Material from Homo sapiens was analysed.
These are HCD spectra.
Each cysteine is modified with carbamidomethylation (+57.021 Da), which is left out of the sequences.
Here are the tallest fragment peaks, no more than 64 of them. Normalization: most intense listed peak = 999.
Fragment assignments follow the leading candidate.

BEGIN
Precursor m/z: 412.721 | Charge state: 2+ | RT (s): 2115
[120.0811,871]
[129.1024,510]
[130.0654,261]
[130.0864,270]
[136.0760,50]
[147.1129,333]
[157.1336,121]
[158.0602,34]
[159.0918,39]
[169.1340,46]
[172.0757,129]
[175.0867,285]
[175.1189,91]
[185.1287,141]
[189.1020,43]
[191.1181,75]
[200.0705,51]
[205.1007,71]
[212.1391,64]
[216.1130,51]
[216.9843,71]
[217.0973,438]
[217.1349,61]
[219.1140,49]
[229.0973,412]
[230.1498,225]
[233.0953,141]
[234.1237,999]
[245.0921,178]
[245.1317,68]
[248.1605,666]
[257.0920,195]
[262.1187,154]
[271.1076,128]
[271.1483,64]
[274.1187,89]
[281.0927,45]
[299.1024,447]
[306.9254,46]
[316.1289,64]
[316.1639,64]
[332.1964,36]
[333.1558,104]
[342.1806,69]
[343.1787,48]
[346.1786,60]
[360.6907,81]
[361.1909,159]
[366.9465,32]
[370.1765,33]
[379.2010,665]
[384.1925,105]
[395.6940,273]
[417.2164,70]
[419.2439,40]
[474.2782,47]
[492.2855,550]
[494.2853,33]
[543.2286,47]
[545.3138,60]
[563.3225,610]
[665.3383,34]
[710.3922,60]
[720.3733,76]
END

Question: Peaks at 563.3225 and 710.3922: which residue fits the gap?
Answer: Measured gap 147.0697 versus residue mass 147.0684: a match to phenylalanine (F).

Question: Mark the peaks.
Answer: {"147.11": "y1", "248.16": "y2", "379.20": "y3", "492.29": "y4", "563.32": "y5", "710.39": "y6", "262.12": "b2", "333.16": "b3", "129.10": "y1-H2O", "130.09": "y1-NH3", "230.15": "y2-H2O", "361.19": "y3-H2O", "474.28": "y4-H2O", "545.31": "y5-H2O", "245.09": "b2-NH3", "316.13": "b3-NH3", "234.12": "a2", "157.13": "internal-AI-CO", "185.13": "internal-AI", "191.12": "internal-FA-CO", "205.10": "internal-MT-CO", "217.13": "internal-IM-CO", "219.11": "internal-FA", "233.10": "internal-MT", "245.13": "internal-IM", "332.20": "internal-FAI", "346.18": "internal-IMT", "417.22": "internal-AIMT", "120.08": "F immonium"}

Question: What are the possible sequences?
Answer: NFAIMTK
ID confidence: 99%
Close rivals: none

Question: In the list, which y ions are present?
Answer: y1, y2, y3, y4, y5 and y6.

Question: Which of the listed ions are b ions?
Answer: b2 and b3.

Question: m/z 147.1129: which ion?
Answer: You are looking at y1 at m/z 147.1129, which corresponds to the last residue (K), charge 1+.